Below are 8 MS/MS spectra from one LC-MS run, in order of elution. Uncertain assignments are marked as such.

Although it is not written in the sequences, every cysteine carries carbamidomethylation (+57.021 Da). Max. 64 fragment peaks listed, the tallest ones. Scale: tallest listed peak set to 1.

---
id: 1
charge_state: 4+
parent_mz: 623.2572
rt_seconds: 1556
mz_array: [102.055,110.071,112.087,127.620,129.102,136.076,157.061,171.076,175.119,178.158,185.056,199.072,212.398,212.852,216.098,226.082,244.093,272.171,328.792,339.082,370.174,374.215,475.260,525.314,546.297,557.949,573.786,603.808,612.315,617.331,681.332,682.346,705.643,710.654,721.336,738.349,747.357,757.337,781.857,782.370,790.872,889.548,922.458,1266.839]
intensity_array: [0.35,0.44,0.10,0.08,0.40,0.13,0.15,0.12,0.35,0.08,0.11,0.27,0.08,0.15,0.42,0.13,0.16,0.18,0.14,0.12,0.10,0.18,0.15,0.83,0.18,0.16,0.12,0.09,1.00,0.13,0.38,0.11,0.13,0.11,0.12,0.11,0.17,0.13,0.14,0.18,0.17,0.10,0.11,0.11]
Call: NEEDEGHSNSS(ph)PRHSEAATAQR isolated at M+1
Conf.: 0.80
Competing matches: NEEDEGHSNS(ph)SPRHSEAATAQR isolated at M+1, 0.05
Localization is not certain.
Protein's organism: Homo sapiens; Precursor neutral mass: 2489.000 Da (M+1 peak)
Fragment ions for the leading candidate:
m/z 175.119: y1+
m/z 374.215: y3+
m/z 475.260: y4+
m/z 546.297: y5+
m/z 617.331: y6+
m/z 612.315: y11++
m/z 244.093: b2+
m/z 603.808: y11-NH3++
m/z 747.357: y14-H3PO4++
m/z 790.872: y15-H3PO4++
m/z 226.082: b2-H2O+
m/z 216.098: a2+
m/z 102.055: immonium E
m/z 110.071: immonium H
m/z 112.087: immonium R-NH3

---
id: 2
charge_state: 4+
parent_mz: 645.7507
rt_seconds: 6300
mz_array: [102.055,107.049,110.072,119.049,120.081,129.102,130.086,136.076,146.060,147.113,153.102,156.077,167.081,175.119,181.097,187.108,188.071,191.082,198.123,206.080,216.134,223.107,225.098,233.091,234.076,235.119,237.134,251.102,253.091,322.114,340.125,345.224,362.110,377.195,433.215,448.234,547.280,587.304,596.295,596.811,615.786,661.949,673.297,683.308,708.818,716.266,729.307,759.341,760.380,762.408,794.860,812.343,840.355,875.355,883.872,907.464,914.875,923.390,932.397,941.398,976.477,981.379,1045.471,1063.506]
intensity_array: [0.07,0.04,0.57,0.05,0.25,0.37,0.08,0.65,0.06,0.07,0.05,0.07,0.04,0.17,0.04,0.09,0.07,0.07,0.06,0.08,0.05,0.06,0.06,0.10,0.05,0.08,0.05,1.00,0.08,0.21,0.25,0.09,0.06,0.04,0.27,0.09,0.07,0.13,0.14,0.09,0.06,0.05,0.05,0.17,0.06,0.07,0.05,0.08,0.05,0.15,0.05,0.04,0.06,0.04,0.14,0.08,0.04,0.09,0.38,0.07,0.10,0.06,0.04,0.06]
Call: DYSDHPSGGSYRDS(ph)YESYGNSR isolated at M+1
Conf.: 0.45
Competing matches: DYSDHPSGGS(ph)YRDSYESYGNSR isolated at M+1, 0.35; DYSDHPS(ph)GGSYRDSYESYGNSR isolated at M+1, 0.05
Localization is not certain.
Precursor neutral mass: 2578.974 Da (M+1 peak)
Fragment ions for the leading candidate:
m/z 175.119: y1+
m/z 433.215: y4+
m/z 683.308: y6+
m/z 812.343: y7+
m/z 981.379: y17++
m/z 716.266: b18+++
m/z 840.355: y15-H3PO4++
m/z 883.872: y16-H3PO4++
m/z 932.397: y17-H3PO4++
m/z 251.102: a2+
m/z 225.098: int(DH-CO)
m/z 235.119: int(HP)
m/z 253.091: int(DH)
m/z 322.114: int(SDH-H2O)
m/z 340.125: int(SDH)
m/z 102.055: immonium E
m/z 110.072: immonium H
m/z 136.076: immonium Y

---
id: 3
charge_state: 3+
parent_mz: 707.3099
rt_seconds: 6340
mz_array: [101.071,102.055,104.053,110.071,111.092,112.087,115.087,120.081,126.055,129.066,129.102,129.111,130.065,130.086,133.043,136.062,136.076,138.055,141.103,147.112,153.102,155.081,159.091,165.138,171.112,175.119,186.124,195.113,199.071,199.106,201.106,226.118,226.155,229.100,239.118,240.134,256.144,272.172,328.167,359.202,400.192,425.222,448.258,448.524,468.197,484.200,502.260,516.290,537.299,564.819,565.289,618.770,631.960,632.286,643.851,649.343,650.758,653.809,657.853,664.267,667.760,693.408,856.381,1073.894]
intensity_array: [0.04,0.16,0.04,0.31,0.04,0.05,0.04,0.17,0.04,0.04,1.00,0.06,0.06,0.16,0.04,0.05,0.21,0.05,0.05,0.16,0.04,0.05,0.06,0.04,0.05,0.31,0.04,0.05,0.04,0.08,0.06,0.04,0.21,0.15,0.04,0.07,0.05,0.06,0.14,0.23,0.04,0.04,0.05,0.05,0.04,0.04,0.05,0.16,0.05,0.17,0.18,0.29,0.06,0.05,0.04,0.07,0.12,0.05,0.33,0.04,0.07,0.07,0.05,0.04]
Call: KPPMVMTPPTCTDHS(ph)PSR isolated at M+1
Conf.: 0.40
Competing matches: none in contention
Precursor neutral mass: 2118.908 Da (M+1 peak)
Fragment ions:
m/z 175.119: y1+
m/z 359.202: y3+
m/z 667.760: y11++
m/z 226.155: b2+
m/z 565.289: y5-H3PO4+
m/z 618.770: y11-H3PO4++
m/z 153.102: b3-H2O++
m/z 328.167: int(PMV)
m/z 425.222: int(PPMV)
m/z 104.053: immonium M
m/z 110.071: immonium H
m/z 112.087: immonium R-NH3
m/z 133.043: immonium C(cam)

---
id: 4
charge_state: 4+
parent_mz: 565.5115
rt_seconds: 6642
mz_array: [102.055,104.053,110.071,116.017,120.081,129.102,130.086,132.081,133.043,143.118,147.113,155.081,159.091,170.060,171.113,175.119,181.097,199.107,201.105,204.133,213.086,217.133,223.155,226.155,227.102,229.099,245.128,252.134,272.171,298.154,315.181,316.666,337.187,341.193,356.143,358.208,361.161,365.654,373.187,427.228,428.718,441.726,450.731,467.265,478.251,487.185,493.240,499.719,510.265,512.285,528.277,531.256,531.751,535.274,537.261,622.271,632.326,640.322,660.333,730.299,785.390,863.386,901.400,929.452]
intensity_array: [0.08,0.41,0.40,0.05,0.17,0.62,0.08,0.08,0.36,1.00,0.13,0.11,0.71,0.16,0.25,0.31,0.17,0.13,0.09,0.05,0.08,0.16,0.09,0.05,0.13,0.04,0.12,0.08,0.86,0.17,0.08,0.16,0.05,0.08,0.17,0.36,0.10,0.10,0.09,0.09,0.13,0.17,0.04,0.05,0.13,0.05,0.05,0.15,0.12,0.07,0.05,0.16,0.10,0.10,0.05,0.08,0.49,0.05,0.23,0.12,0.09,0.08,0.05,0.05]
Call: GIWKKPEEMPTACPGHS(ph)PR isolated at M+1
Conf.: 0.99
Competing matches: none in contention
Protein's organism: Homo sapiens; Precursor neutral mass: 2258.017 Da (M+1 peak)
Fragment ions:
m/z 175.119: y1+
m/z 272.171: y2+
m/z 730.299: y6+
m/z 365.654: y6++
m/z 171.113: b2+
m/z 341.193: y3-H3PO4+
m/z 478.251: y4-H3PO4+
m/z 535.274: y5-H3PO4+
m/z 632.326: y6-H3PO4+
m/z 316.666: y6-H3PO4++
m/z 863.386: y8-H3PO4+
m/z 640.322: b11-H2O++
m/z 143.118: a2+
m/z 155.081: int(PG)
m/z 181.097: int(PT-H2O)
m/z 199.107: int(PT)
m/z 201.105: int(MP-CO)
m/z 226.155: int(KP)
m/z 227.102: int(PE)
m/z 229.099: int(MP)
m/z 315.181: int(WK)
m/z 356.143: int(PEE)
m/z 487.185: int(PEEM)
m/z 102.055: immonium E
m/z 104.053: immonium M
m/z 110.071: immonium H
m/z 133.043: immonium C(cam)
m/z 159.091: immonium W

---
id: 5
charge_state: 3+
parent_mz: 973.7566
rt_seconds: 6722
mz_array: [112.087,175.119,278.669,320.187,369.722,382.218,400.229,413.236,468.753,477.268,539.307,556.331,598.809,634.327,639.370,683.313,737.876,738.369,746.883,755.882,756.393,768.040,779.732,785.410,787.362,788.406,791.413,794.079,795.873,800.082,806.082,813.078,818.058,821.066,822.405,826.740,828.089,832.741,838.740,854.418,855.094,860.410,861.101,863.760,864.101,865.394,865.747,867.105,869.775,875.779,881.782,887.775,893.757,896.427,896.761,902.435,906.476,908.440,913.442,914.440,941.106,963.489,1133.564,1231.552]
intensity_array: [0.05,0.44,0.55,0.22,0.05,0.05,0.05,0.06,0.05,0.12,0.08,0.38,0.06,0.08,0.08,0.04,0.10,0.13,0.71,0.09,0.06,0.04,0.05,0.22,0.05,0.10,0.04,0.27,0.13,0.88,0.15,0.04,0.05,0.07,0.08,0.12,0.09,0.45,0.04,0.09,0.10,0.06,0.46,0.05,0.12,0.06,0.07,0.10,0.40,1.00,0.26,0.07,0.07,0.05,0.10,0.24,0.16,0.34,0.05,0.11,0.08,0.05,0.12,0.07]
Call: SGT(ph)PPRQGSITS(ph)PQANEQSVT(ph)PQRR
Conf.: 0.45
Competing matches: S(ph)GTPPRQGSITS(ph)PQANEQSVT(ph)PQRR, 0.25; SGTPPRQGS(ph)ITS(ph)PQANEQSVT(ph)PQRR, 0.05
Localization is not certain.
Precursor neutral mass: 2918.248 Da
Fragment ions for the leading candidate:
m/z 175.119: y1+
m/z 556.331: y4+
m/z 278.669: y4++
m/z 683.313: y11++
m/z 795.873: y13++
m/z 865.394: y22+++
m/z 539.307: y4-NH3+
m/z 639.370: y5-H3PO4+
m/z 320.187: y5-H3PO4++
m/z 369.722: y6-H3PO4++
m/z 413.236: y7-H3PO4++
m/z 477.268: y8-H3PO4++
m/z 598.809: y10-H3PO4++
m/z 634.327: y11-H3PO4++
m/z 746.883: y13-H3PO4++
m/z 787.362: y13-NH3++
m/z 1231.552: b12-H3PO4+
m/z 382.218: int(PRQ)
m/z 112.087: immonium R-NH3

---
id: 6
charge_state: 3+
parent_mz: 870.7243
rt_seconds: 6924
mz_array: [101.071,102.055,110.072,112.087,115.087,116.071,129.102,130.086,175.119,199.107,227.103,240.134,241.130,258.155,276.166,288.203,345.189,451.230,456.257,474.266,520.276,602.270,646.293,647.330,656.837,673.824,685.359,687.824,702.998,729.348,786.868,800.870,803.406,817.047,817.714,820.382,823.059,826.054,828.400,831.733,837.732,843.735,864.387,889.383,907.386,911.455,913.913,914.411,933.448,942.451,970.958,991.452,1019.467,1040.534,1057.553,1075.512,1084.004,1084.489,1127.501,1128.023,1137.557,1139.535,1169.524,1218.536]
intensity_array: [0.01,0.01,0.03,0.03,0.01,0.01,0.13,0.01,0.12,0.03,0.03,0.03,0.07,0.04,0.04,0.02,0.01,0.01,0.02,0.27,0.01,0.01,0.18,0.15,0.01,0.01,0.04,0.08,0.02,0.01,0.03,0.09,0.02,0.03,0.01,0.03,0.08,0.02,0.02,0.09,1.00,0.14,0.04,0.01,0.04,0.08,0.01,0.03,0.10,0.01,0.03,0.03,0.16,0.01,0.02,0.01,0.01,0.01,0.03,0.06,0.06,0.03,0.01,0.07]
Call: TRSWDSSSPVDRPEPEAAS(ph)PTTR isolated at M+1
Conf.: 0.99
Competing matches: none in contention
Protein's organism: Homo sapiens; Precursor neutral mass: 2609.151 Da (M+1 peak)
Fragment ions:
m/z 175.119: y1+
m/z 276.166: y2+
m/z 474.266: y4+
m/z 258.155: b2+
m/z 345.189: b3+
m/z 646.293: b5+
m/z 907.386: b8+
m/z 1218.536: b11+
m/z 687.824: b12++
m/z 800.870: b14++
m/z 913.913: b16++
m/z 456.257: y4-H2O+
m/z 685.359: y7-H3PO4+
m/z 911.455: y9-H3PO4+
m/z 1137.557: y11-H3PO4+
m/z 647.330: y12-H3PO4++
m/z 933.448: y18-H3PO4++
m/z 1084.004: y20-H3PO4++
m/z 241.130: b2-NH3+
m/z 889.383: b8-H2O+
m/z 1019.467: b19-H3PO4++
m/z 837.732: prec-H3PO4+++
m/z 864.387: prec-H2O+++
m/z 199.107: int(PT)
m/z 227.103: int(PE)
m/z 102.055: immonium E
m/z 112.087: immonium R-NH3
m/z 914.411: b16++ M+1

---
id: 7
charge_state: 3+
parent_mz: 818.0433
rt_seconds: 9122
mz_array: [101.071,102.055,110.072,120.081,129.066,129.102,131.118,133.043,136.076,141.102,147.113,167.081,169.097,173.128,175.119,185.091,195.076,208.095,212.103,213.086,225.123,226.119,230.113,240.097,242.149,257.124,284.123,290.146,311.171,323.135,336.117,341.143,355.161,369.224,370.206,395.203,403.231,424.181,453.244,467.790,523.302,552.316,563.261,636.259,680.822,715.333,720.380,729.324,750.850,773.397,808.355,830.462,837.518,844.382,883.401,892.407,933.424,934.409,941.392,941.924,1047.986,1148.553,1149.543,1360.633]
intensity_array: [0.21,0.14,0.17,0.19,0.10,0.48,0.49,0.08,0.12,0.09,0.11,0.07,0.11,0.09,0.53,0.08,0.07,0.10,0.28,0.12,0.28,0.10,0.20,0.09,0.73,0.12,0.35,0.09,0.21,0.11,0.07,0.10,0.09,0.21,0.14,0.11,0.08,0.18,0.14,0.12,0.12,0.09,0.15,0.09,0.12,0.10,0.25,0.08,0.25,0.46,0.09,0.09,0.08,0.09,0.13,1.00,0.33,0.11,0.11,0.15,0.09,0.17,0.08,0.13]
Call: LQQTVPADAS(ph)PDSKCPICLDR isolated at M+1
Conf.: 0.99
Competing matches: none in contention
Protein's organism: Homo sapiens; Precursor neutral mass: 2451.108 Da (M+1 peak)
Fragment ions:
m/z 175.119: y1+
m/z 290.146: y2+
m/z 403.231: y3+
m/z 563.261: y4+
m/z 773.397: y6+
m/z 933.424: y7+
m/z 1148.553: y9+
m/z 1360.633: y11+
m/z 680.822: y11++
m/z 941.392: y16++
m/z 242.149: b2+
m/z 370.206: b3+
m/z 715.333: y12-H3PO4++
m/z 892.407: y16-H3PO4++
m/z 225.123: b2-NH3+
m/z 453.244: b4-H2O+
m/z 552.316: b5-H2O+
m/z 141.102: int(PA-CO)
m/z 169.097: int(PA)
m/z 185.091: int(PD-CO)
m/z 212.103: int(QT-H2O)
m/z 213.086: int(PD)
m/z 230.113: int(QT)
m/z 257.124: int(QQ)
m/z 284.123: int(PAD)
m/z 355.161: int(PADA)
m/z 101.071: immonium Q
m/z 133.043: immonium C(cam)

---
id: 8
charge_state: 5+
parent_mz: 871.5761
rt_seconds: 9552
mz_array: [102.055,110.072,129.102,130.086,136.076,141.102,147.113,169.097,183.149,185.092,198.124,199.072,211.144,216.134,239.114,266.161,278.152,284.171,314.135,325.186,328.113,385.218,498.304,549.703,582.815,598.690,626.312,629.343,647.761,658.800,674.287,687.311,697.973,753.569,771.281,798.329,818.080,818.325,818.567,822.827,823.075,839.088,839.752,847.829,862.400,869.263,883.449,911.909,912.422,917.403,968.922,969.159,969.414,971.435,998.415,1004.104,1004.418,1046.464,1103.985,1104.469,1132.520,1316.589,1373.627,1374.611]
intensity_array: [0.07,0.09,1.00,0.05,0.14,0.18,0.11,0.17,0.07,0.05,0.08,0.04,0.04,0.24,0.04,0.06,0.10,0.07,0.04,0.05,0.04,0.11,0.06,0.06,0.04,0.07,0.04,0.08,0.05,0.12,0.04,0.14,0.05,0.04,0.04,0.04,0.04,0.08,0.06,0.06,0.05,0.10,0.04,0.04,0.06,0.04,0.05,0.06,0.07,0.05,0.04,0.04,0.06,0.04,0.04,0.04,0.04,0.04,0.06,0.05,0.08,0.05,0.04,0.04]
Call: SKPAPSESAGYGIPLKDGDEKT(ph)DEEAEGPYS(ph)DNEMLTHK isolated at M+1
Conf.: 0.50
Competing matches: SKPAPSESAGY(ph)GIPLKDGDEKTDEEAEGPYS(ph)DNEMLTHK isolated at M+1, 0.15; SKPAPS(ph)ESAGYGIPLKDGDEKTDEEAEGPYS(ph)DNEMLTHK isolated at M+1, 0.15; SKPAPSES(ph)AGYGIPLKDGDEKTDEEAEGPYS(ph)DNEMLTHK isolated at M+1, 0.10
Localization is not certain.
Protein's organism: Homo sapiens; Precursor neutral mass: 4352.844 Da (M+1 peak)
Fragment ions for the leading candidate:
m/z 147.113: y1+
m/z 284.171: y2+
m/z 385.218: y3+
m/z 498.304: y4+
m/z 629.343: y5+
m/z 216.134: b2+
m/z 1132.520: b12+
m/z 129.102: y1-H2O+
m/z 130.086: y1-NH3+
m/z 266.161: y2-H2O+
m/z 1316.589: y11-H3PO4+
m/z 658.800: y11-H3PO4++
m/z 687.311: y12-H3PO4++
m/z 198.124: b2-H2O+
m/z 314.135: int(PSE)
m/z 626.312: int(PLKDGD)
m/z 102.055: immonium E
m/z 110.072: immonium H
m/z 136.076: immonium Y

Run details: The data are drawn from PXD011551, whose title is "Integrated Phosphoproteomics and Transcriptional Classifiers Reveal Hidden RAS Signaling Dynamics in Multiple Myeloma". The sample was taken from Homo sapiens. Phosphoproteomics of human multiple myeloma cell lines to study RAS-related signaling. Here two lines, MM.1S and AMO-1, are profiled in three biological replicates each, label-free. Proteolytic enzyme: trypsin. Fragmentation was carried out by HCD, with Q Exactive Plus as the instrument.